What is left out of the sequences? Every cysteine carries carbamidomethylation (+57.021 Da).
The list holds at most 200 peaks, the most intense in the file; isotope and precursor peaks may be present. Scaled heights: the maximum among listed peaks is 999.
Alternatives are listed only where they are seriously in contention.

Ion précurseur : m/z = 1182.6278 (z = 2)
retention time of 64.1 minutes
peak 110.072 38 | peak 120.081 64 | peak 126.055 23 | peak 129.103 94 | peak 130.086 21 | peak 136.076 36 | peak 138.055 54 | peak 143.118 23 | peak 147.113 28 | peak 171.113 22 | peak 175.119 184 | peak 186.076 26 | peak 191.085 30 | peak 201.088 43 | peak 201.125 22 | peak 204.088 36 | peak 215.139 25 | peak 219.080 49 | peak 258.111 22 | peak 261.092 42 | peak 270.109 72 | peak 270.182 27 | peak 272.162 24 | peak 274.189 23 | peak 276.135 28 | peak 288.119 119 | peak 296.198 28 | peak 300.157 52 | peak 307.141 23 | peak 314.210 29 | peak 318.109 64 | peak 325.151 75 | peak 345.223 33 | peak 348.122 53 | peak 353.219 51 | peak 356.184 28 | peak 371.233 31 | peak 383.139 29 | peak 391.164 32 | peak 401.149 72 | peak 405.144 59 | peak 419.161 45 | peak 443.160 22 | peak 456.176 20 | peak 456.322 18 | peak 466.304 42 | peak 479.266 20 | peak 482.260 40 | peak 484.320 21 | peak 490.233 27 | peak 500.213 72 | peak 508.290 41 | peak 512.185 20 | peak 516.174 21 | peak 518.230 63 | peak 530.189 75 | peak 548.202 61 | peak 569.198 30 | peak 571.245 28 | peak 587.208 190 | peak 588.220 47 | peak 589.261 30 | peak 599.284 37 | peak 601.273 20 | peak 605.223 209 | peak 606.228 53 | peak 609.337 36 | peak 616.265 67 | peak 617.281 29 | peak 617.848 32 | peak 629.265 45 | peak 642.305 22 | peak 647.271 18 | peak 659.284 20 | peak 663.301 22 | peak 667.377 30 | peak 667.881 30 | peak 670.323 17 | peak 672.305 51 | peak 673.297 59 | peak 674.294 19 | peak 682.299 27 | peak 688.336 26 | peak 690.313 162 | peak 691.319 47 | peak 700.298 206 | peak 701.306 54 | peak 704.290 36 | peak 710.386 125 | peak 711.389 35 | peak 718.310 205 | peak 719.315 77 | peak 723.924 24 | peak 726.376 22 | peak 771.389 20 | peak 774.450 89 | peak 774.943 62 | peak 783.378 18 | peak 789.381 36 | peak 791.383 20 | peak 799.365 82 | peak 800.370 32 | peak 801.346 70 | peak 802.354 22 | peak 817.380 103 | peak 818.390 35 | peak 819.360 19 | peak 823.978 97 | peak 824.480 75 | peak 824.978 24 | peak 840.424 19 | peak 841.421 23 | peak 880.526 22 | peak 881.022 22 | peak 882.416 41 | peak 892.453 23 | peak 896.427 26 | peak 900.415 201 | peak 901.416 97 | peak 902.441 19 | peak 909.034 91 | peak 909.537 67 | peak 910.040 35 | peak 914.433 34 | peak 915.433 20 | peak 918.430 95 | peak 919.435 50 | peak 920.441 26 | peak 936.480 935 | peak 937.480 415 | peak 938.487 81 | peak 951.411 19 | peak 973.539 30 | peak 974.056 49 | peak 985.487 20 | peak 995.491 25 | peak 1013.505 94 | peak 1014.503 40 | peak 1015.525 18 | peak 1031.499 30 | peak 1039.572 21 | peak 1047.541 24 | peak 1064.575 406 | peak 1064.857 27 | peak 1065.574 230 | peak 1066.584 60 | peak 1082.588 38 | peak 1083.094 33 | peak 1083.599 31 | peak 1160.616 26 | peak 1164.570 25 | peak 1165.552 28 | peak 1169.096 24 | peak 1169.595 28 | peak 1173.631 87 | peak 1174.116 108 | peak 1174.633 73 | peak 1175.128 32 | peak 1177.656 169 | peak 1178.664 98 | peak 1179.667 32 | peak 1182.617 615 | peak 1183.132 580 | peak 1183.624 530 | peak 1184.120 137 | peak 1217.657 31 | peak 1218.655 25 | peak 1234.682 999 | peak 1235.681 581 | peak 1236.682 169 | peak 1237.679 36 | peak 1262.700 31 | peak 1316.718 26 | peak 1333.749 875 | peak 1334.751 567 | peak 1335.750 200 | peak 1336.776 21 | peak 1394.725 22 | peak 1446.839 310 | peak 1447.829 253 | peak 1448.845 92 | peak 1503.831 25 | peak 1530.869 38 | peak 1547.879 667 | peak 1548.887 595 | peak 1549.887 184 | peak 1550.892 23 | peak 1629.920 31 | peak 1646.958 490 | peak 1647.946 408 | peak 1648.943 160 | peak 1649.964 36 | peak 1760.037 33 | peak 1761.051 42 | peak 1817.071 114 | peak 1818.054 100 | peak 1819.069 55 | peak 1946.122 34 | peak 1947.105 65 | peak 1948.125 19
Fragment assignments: y1 +R 175.12, y2 +V 274.19, y3 +A 345.22, y4 +Y 508.29, y5 +T 609.34, y6 +T 710.39, y8 +PE 936.48, y9 +K 1064.58, y10 +L 1177.66, y11 +G 1234.68, y11(2+) 617.85, y12 +V 1333.75, y12(2+) 667.38, y13 +I 1446.84, y13(2+) 723.92, y14 +T 1547.88, y14(2+) 774.45, y15 +V 1646.96, y15(2+) 823.98, y16 +I 1760.04, y16(2+) 880.53, y17 +G 1817.07, y17(2+) 909.03, y18 +E 1946.12, y18(2+) 973.54, y20(2+) +SM 1082.59, b2 +EA 201.09, b3 +S 288.12, b4 +M 419.16, b5 +E 548.20, b6 +G 605.22, b7 +I 718.31, b8 +V 817.38, b9 +T 918.43, b10 +I 1031.50, y9-NH3 1047.54, y10-NH3 1160.62, y11-NH3 1217.66, y12-NH3 1316.72, y14-NH3 1530.87, y15-NH3 1629.92, b3-H2O 270.11, b4-H2O 401.15, b5-H2O 530.19, b6-H2O 587.21, b7-H2O 700.30, b8-H2O 799.37, b9-H2O 900.42, b10-H2O 1013.51, a4 391.16, a7 690.31, a8 789.38, precursor-H2O(2+) 1173.63, precursor-NH3(2+) 1174.12, int. GI-CO 143.12, int. GI 171.11, int. SM-CO 191.09, int. VT 201.13, int. TI 215.14, int. SM 219.08, int. ME 261.09, int. GIV 270.18, int. IVT-H2O 296.20, int. EGI 300.16, int. IVT 314.21, int. SME 348.12, int. SMEG 405.14, int. PETTYA 663.30, imm(Y) 136.08, b6+i 606.23, y12(2+)+i 667.88, a7+i 691.32, b7-H2O+i 701.31, y6+i 711.39, b7+i 719.32, b8-H2O+i 800.37, b8+i 818.39, y15(2+)+i 824.48, y15(2+)+2i 824.98, y16(2+)+i 881.02, b9-H2O+i 901.42, y17(2+)+i 909.54, y17(2+)+2i 910.04, b9+i 919.44, b9+2i 920.44, y8+i 937.48, y8+2i 938.49, b10-H2O+i 1014.50, y9+i 1065.57, y9+2i 1066.58, y20(2+)+i 1083.09, y20(2+)+2i 1083.60, y10+i 1178.66, y10+2i 1179.67, y11-NH3+i 1218.66, y11+i 1235.68, y11+2i 1236.68, y11+3i 1237.68, y12+i 1334.75, y12+2i 1335.75, y14+i 1548.89, y14+2i 1549.89, y14+3i 1550.89, y16+i 1761.05
Shortlist:
* EASMEGIVTIVGLKPETTYAVR - confident, 99%
Precursor error: +0.2 ppm
Explained intensity: 70%
Cleavages seen: 19 of 21
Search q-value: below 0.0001
Protein: Neural cell adhesion molecule 1 (NCAM1, G1SQI4)
Taxon: Oryctolagus cuniculus
Order taken from the database: E1-A2, P15-E16

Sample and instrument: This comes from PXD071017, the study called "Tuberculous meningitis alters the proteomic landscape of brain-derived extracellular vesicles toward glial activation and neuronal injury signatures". Organism: Oryctolagus cuniculus. Brain tissue EVs isolated by differential centrifugation and size exclusion chromatography; SDS solubilization, trypsin/LysC digestion, C18 desalting; nanoLC-MS/MS on Orbitrap Exploris 240, 110 min gradient, label-free. Experimental condition: material: brain-derived extracellular vesicles. The protease here was trypsin. The instrument was Orbitrap Exploris 240.